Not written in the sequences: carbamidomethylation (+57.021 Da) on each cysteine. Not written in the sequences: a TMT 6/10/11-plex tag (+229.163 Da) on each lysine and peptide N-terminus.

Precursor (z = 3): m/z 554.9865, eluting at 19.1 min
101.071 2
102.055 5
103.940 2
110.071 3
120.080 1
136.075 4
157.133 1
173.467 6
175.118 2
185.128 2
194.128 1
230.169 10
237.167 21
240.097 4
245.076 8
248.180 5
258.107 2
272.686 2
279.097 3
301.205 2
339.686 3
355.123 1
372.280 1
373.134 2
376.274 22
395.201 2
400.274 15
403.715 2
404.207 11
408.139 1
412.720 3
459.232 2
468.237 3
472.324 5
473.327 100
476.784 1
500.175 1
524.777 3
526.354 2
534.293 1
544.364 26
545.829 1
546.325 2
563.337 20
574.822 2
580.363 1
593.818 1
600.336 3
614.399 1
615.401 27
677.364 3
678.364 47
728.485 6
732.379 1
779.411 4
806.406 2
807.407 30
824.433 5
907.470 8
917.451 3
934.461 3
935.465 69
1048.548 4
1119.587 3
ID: AVYDEQLAAPK
ID confidence: 99%
Modified residues: only the fixed ones
Molecular formula: C70[13C]8H125N15[15N]2O22
Theoretical neutral mass: 1661.9394 Da
Mass error: -1.0 ppm
Source protein: Nucleosome assembly protein (CTHT_0061330, G0SFA2)
Position in protein: 162-172
Residues the ladder does not order: none
Explained peaks: 376.274 -> y1; 473.327 -> y2; 237.167 -> y2 2+; 544.364 -> y3; 272.686 -> y3 2+; 615.401 -> y4; 728.485 -> y5; 301.205 -> b1; 400.274 -> b2; 563.337 -> b3; 678.364 -> b4; 807.407 -> b5; 935.465 -> b6; 1048.548 -> b7; 1119.587 -> b8; 526.354 -> y3-H2O; 917.451 -> b6-H2O; 372.280 -> a2; 779.411 -> a5; 907.470 -> a6; 157.133 -> int(LA-CO); 185.128 -> int(LA); 240.097 -> int(EQ-H2O); 245.076 -> int(DE); 258.107 -> int(EQ); 279.097 -> int(YD); 355.123 -> int(DEQ-H2O); 373.134 -> int(DEQ); 408.139 -> int(YDE); 101.071 -> Imm-Q; 102.055 -> Imm-E; 136.075 -> Imm-Y; 230.169 -> whole tag

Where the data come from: The sample was prepared from Thermochaetoides thermophila. Sample details: strain: CGMCC 3.17990; material: mycelium; medium: CCM medium; time: 3 days growth; temperature: 30, 50 and 55 °C mixed in one TMT set; fraction: 14. Proteins were digested with trypsin. For these measurements the instrument was Q Exactive Plus and fragmentation was done by HCD.